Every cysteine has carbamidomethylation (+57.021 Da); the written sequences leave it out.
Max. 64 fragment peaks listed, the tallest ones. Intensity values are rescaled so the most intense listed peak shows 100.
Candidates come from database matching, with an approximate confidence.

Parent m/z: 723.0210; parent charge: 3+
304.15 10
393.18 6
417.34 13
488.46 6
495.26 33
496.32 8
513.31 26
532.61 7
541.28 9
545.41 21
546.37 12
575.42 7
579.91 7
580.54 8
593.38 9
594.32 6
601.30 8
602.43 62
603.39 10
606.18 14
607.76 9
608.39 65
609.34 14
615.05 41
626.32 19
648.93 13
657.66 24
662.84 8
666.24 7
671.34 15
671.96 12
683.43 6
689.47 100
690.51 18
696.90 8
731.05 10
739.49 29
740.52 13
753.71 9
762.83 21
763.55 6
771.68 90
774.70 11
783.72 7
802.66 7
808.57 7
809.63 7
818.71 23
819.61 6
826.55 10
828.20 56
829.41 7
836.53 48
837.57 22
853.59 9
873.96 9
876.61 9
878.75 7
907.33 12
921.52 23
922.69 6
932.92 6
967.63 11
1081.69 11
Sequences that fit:
  (-17.03)-QNEGTILSLFNMFSGGALER, probability 99%
PTMs: cyclisation to pyroglutamate on the N-terminus
Mass error: -0.2 ppm
Bond coverage: 16 of 19
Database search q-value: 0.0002
Residues the ladder does not order: Q1-E3, E19-R20
Fragment assignments:
304.15 10 y2
393.18 6 n/a
417.34 13 y3
488.46 6 y4
495.26 33 b5-H2O
496.32 8 n/a
513.31 26 b5
532.61 7 n/a
541.28 9 y10^2
545.41 21 y5
546.37 12 n/a
575.42 7 n/a
579.91 7 n/a
580.54 8 n/a
593.38 9 n/a
594.32 6 n/a
601.30 8 n/a
602.43 62 y6
603.39 10 y6 iso1
606.18 14 n/a
607.76 9 n/a
608.39 65 b6-H2O
609.34 14 n/a
615.05 41 y11^2
626.32 19 b6
648.93 13 n/a
657.66 24 n/a
662.84 8 n/a
666.24 7 n/a
671.34 15 y12^2 or y7-H2O
671.96 12 n/a
683.43 6 n/a
689.47 100 y7
690.51 18 y7 iso1
696.90 8 n/a
731.05 10 b13-H2O^2
739.49 29 b7
740.52 13 b7 iso1
753.71 9 n/a
762.83 21 n/a
763.55 6 n/a
771.68 90 y14^2
774.70 11 b14-H2O^2
783.72 7 n/a
802.66 7 n/a
808.57 7 b8-H2O
809.63 7 n/a
818.71 23 n/a
819.61 6 n/a
826.55 10 b8
828.20 56 y15^2
829.41 7 n/a
836.53 48 y8
837.57 22 y8 iso1
853.59 9 n/a
873.96 9 n/a
876.61 9 n/a
878.75 7 y16^2
907.33 12 y17^2
921.52 23 b9-H2O
922.69 6 b9-H2O iso1
932.92 6 n/a
967.63 11 y9
1081.69 11 y10

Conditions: enzyme=trypsin. The fragment scans are low resolution (about ±0.5 m/z).